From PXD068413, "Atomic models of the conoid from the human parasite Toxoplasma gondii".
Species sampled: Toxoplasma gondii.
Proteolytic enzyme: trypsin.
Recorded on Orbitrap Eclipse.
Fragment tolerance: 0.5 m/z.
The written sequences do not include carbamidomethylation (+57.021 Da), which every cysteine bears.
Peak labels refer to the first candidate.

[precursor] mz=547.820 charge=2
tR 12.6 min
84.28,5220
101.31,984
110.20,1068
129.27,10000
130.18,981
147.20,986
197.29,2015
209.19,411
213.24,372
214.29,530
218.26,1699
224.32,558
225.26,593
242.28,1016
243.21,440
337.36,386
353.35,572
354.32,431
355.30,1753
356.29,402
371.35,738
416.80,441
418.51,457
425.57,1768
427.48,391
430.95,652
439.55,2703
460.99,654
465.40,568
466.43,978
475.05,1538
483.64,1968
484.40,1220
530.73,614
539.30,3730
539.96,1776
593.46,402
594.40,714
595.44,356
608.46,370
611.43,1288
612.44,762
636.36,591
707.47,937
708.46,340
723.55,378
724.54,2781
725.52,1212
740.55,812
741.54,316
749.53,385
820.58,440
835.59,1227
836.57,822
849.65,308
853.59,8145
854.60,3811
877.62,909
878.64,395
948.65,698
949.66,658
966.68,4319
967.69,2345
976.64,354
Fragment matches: a1 at 101.31, H immonium at 110.20, y1-H2O at 129.27, y1 at 147.20, a2 at 214.29, y2 at 218.26, b2-H2O at 224.32, b2-NH3 at 225.26, b2 at 242.28, y3-H2O at 337.36, b3-H2O at 353.35, y3 at 355.30, y3 M+1 at 356.29, b3 at 371.35, y7++ at 427.48, b7++ at 439.55, y4-H2O at 465.40, b4-H2O at 466.43, b8++ or y8-H2O++ at 475.05, parent-H2O++ at 539.30, y5-H2O at 593.46, y5 at 611.43, b5 at 612.44, y6-NH3 at 707.47, y6-NH3 M+1 at 708.46, b6-NH3 at 723.55, y6 at 724.54, y6 M+1 at 725.52, b6 at 740.55, b6 M+1 at 741.54, y7-H2O at 835.59, a7 at 849.65, y7 at 853.59, y7 M+1 at 854.60, b7 at 877.62, b7 M+1 at 878.64, y8 at 966.68, y8 M+1 at 967.69
Assignment: KIELQQHAK - 0.99
Modified residues: none; Formula: C48H83N15O14; Monoisotopic mass: 1093.6244 Da; Share of listed intensity explained: 71%; Bonds covered: 8 of 8; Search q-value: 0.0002; Stretches of unproven order: none